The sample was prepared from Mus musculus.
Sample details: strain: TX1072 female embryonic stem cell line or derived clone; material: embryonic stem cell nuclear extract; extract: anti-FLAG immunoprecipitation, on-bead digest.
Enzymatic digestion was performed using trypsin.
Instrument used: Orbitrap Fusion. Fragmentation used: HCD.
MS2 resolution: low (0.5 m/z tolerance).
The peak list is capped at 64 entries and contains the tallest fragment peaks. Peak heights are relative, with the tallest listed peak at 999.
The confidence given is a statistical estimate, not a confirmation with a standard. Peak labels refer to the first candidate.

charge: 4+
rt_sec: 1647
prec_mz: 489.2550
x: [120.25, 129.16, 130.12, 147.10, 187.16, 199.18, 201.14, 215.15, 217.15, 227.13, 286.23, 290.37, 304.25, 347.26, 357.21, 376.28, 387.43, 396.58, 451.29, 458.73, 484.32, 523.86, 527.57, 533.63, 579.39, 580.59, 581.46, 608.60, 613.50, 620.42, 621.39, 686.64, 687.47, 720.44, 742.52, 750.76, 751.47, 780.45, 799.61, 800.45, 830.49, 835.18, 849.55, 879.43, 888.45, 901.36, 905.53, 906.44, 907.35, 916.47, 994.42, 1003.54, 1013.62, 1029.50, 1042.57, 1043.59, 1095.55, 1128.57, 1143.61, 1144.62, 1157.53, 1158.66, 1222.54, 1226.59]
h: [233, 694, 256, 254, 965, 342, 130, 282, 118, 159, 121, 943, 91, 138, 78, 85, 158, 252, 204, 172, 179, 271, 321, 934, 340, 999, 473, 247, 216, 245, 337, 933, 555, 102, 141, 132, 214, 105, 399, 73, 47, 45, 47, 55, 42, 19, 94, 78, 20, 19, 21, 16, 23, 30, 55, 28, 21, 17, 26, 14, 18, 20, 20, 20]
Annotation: y1 at 147.10 | y3 at 376.28 | y7 at 905.53 | y8 at 1042.57 | y9 at 1157.53 | y9++ at 579.39 | y11++ at 686.64 | y12++ at 750.76 | y13++ at 799.61 | y13+++ at 533.63 | y14++ at 835.18 | y15+++ at 580.59 | b2 at 215.15 | b3 at 286.23 | b4 at 357.21 | y1-H2O at 129.16 | y7-NH3 at 888.45 | a2 at 187.16 | y8 isotope at 1043.59
Proposed peptide: TLAAPETLDHWNTQTKK, probability 0.99
PTMs: none
Mass error: -2.4 ppm
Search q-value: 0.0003
Protein's organism: Mus musculus
Measured neutral mass: 1952.991 Da
Stretches of unproven order: T1-L2, T7-L8, W11-Q14, T15-K16